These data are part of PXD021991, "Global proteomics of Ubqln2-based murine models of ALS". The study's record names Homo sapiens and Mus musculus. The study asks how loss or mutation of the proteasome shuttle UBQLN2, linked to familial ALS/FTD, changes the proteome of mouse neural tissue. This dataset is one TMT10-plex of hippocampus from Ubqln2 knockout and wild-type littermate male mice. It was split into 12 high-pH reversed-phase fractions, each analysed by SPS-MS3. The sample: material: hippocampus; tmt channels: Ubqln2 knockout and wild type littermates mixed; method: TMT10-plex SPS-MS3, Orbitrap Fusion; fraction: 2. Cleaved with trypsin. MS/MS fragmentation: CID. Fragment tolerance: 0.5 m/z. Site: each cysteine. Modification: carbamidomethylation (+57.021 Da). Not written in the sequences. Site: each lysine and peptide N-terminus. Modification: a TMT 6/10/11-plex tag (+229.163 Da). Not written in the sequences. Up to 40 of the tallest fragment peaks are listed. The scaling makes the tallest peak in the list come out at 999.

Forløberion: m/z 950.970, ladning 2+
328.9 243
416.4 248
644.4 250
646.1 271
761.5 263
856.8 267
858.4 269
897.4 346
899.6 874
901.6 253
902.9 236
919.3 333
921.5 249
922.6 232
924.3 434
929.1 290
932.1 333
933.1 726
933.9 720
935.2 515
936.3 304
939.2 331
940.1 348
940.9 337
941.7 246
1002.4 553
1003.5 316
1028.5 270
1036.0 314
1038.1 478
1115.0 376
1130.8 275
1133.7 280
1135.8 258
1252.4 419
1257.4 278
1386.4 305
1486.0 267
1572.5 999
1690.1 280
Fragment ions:
m/z 899.6: y7+
m/z 1257.4: y10+ +NED
m/z 1386.4: y11+ +E
m/z 1572.5: y13+ +SV
m/z 328.9: b1+ +V
m/z 416.4: b2+ +S
m/z 644.4: b4+ +VE
m/z 1002.4: b7+ +NED
m/z 1252.4: b9+ +SY
m/z 1003.5: b7+ isotope
Suggested sequence: VSVENEDSYMLVMR - strong, 90%
Modified residues: only the fixed ones
Monoisotopic mass: 1899.9273 Da
Bonds covered: 6 of 13
Source protein: Phosphatidylinositol 5-phosphate 4-kinase type-2 gamma (Pip4k2c, Q91XU3)
Precursor neutral mass: 1899.925 Da
Order not shown by the fragments: N5-D7, S8-Y9, M10-R14